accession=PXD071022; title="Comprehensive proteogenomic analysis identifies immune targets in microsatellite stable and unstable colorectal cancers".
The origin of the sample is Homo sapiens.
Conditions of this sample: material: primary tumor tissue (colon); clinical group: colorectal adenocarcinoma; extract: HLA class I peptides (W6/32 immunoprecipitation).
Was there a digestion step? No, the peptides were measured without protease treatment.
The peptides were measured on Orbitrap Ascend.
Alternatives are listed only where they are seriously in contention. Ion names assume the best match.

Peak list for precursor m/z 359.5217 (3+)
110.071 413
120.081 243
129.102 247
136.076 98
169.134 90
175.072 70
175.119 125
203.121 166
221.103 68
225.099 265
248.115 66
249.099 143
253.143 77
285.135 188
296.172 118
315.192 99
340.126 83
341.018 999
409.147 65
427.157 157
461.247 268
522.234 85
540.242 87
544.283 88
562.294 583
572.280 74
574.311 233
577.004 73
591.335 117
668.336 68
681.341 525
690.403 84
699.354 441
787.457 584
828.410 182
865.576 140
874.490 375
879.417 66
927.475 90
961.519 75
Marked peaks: y(1) at 175.119 | y(4) at 591.335 | y(4)^2 at 296.172 | y(5) at 690.403 | y(6) at 787.457 | y(7) at 874.490 | y(8) at 961.519 | y(4)-NH3 at 574.311 | a(2) at 175.072 | immonium Y at 136.076
Interpretation: DSSPVPRYR 99%
Mods: none; Chemical formula: C46H73N15O15; Theoretical neutral mass: 1075.5411 Da; Mass error: +2.1 ppm; Explained intensity: 23%; Bond coverage: 6 of 8; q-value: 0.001; Protein's organism: Homo sapiens; Residues whose order the peaks leave open: P6-Y8